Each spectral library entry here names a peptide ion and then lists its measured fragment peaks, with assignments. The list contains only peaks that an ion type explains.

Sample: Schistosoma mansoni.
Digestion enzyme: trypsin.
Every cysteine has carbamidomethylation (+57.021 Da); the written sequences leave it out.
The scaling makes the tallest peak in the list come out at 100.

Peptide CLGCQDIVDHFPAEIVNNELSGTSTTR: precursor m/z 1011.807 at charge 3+
244.092(3) <internal-QD>;246.127(70) <a(2)>;253.093(2) <internal-DH>;274.122(18) <b(2)>;298.140(13) <internal-PAE>
331.144(8) <b(3)>;352.161(4) <internal-VDH>;400.163(3) <internal-DHF>;411.224(3) <internal-PAEI>;461.148(3) <internal-GCQD>
464.248(5) <y(4)>;499.231(3) <internal-VDHF>;565.292(4) <y(5)>;622.317(16) <y(6)>;709.348(65) <y(7)>
734.258(4) <b(6)>;822.434(47) <y(8)>;951.469(23) <y(9)>;1065.517(40) <y(10)>;1162.534(14) <y(11)-17>
1179.561(100) <y(11)>;1261.602(7) <y(12)-17>;1278.633(26) <y(12)>;1345.567(11) <b(11)>;1391.718(11) <y(13)>
1520.768(5) <y(14)>;1671.819(6) <y(16)-17>;1688.847(47) <y(16)>
How sure: secure, 98%

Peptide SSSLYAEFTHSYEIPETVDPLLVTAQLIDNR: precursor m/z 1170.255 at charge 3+
244.093(2) <b(3)-18>;272.135(2) <y(2)-17>;289.162(25) <y(2)>;310.140(15) <internal-PET-18>;324.228(6) <internal-PLL>
326.171(4) <internal-DPL>;328.150(11) <internal-PET>;357.177(2) <b(4)-18>;404.189(7) <y(3)>;427.218(3) <internal-PETV>
439.255(3) <internal-DPLL>;517.272(7) <y(4)>;542.246(30) <internal-PETVD>;630.356(7) <y(5)>;741.390(3) <y(6)-17>
758.416(10) <y(6)>;829.453(19) <y(7)>;930.501(47) <y(8)>;1029.570(51) <y(9)>;1105.493(4) <b(10)-18>
1123.505(6) <b(10)>;1142.652(27) <y(10)>;1192.528(2) <b(11)-18>;1210.535(9) <b(11)>;1255.734(8) <y(11)>
1335.773(4) <y(12)-17>;1352.790(100) <y(12)>;1355.596(7) <b(12)-18>;1373.597(5) <b(12)>;1467.816(42) <y(13)>
1474.644(3) <a(13)>;1484.632(4) <b(13)-18>;1502.641(58) <b(13)>;1566.886(8) <y(14)>;1587.735(10) <a(14)>
1597.714(7) <b(14)-18>;1615.728(88) <b(14)>;1667.940(5) <y(15)>;1894.028(17) <y(17)>;2041.929(3) <b(18)>
2156.963(10) <b(19)>
How sure: secure, 99%

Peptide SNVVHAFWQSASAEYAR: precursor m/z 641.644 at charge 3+
136.076(33) <imm. Y>;159.091(61) <imm. W>;175.119(41) <y(1)>;202.082(46) <b(2)>;209.104(17) <internal-HA>
288.118(10) <internal-SAE>;301.150(23) <b(3)>;308.171(10) <internal-VHA>;317.146(14) <internal-SASA>;356.169(10) <internal-HAF>
392.192(12) <y(3)-17>;409.220(32) <y(3)>;520.252(10) <b(5)-17>;537.279(14) <b(5)>;538.263(34) <y(4)>
591.294(10) <b(6)-17>;608.315(32) <b(6)>;609.304(47) <y(5)>;696.330(100) <y(6)>;727.390(14) <a(7)>
738.361(11) <b(7)-17>;755.384(42) <b(7)>;767.368(49) <y(7)>;836.387(10) <y(8)-18>;854.401(90) <y(8)>
941.463(17) <b(8)>;964.441(9) <y(9)-18>;965.433(11) <y(9)-17>;982.454(9) <y(9)>
How sure: secure, 99%